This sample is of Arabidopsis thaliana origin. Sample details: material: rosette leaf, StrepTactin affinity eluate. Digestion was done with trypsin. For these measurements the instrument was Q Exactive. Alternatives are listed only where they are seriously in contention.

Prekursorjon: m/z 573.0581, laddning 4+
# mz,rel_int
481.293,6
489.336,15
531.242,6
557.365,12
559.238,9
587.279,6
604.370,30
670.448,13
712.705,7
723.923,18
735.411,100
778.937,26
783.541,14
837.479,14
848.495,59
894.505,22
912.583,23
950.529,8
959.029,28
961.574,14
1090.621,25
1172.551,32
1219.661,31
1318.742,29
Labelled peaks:
489.336  y4
604.370  y5
735.411  y6
848.495  y7
961.574  y8
481.293  y8^2
1090.621  y9
1219.661  y10
1318.742  y11
723.923  y12^2
837.479  y14^2
894.505  y15^2
959.029  y16^2
778.937  y13-18^2
Peptide matches:
  GVSEENVQKVEELIMDTLKK 0.99
Elemental formula: C98H169N25O35S; Calculated mass: 2288.1934 Da; Error: +4.3 ppm; Explained intensity: 76%; Bonds covered: 12 of 19; Neutral mass: 2288.203 Da; Residues whose order the peaks leave open: G1-E4, V7-Q8, T17-K20